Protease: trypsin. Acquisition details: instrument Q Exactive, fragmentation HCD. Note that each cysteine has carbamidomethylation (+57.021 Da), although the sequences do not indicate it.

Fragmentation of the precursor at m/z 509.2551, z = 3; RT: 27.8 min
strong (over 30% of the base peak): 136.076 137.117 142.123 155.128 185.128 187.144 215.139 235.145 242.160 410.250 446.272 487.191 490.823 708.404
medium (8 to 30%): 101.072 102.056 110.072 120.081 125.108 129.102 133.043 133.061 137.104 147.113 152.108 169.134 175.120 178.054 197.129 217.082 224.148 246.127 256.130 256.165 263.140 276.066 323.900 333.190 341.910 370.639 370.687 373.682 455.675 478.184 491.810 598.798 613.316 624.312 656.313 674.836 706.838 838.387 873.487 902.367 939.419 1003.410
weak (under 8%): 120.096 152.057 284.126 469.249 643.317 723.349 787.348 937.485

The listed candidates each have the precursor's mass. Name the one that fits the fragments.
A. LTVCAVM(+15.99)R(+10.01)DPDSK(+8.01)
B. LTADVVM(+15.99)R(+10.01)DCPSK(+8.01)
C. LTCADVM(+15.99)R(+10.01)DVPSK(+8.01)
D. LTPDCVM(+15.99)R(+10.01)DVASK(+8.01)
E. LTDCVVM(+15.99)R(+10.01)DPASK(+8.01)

LTDCVVM(+15.99)R(+10.01)DPASK(+8.01) (E). Matched b and y ion counts: 5 for A, 5 for B, 5 for C, 5 for D and 10 for E.

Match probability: 99%
Labelled peaks:
| m/z | ion |
|---|---|
| 133.043 | imm C(cam) |
| 137.117 | y1-H2O |
| 155.128 | y1 |
| 187.144 | a2 |
| 197.129 | b2-H2O |
| 215.139 | b2 |
| 224.148 | y2-H2O |
| 242.160 | y2 |
| 256.130 | PAS internal |
| 263.140 | y5 2+ |
| 284.126 | DPA internal |
| 410.250 | y4 |
| 469.249 | y8 2+ |
| 598.798 | y10 2+ |
| 624.312 | y11-CH4SO 2+ |
| 656.313 | y11 2+ |
| 674.836 | y12-CH4SO 2+ |
| 706.838 | y12 2+ |
| 873.487 | y8-CH4SO |
| 937.485 | y8 |